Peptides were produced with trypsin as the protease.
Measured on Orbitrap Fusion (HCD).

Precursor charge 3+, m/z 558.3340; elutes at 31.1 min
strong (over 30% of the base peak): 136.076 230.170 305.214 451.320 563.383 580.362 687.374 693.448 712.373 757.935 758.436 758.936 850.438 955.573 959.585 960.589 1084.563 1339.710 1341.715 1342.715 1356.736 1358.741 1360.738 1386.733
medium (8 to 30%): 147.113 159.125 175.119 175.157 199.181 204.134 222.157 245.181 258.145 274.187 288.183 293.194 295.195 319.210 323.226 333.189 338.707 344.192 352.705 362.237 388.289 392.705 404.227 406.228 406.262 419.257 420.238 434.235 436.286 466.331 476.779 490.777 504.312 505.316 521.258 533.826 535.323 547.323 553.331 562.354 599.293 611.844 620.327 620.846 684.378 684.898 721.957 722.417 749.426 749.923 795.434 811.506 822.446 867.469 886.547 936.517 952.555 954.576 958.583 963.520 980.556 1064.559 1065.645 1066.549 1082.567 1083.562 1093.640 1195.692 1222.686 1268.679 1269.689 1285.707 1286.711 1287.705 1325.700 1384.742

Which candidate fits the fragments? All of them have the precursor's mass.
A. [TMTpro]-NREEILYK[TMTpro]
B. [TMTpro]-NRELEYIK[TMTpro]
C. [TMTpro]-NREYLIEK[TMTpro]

The answer is C.

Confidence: very high, 99%
Fragment matches: 136.076 (imm. Y) | 288.183 (b2++) | 305.214 (tag ion) | 344.192 (b3-NH3++) | 352.705 (b3++) | 419.257 (b1+) | 434.235 (b4++) | 451.320 (y1+) | 476.779 (y5-NH3++) | 490.777 (b5++) | 547.323 (b6++) | 562.354 (y2-H2O+) | 580.362 (y2+) | 611.844 (b7++) | 687.374 (b3-NH3+) | 693.448 (y3+) | 850.438 (b4-NH3+) | 867.469 (b4+) | 952.555 (y5-NH3+) | 963.520 (b5-NH3+) | 980.556 (b5+) | 1065.645 (a6+) | 1093.640 (b6+) | 1222.686 (b7+)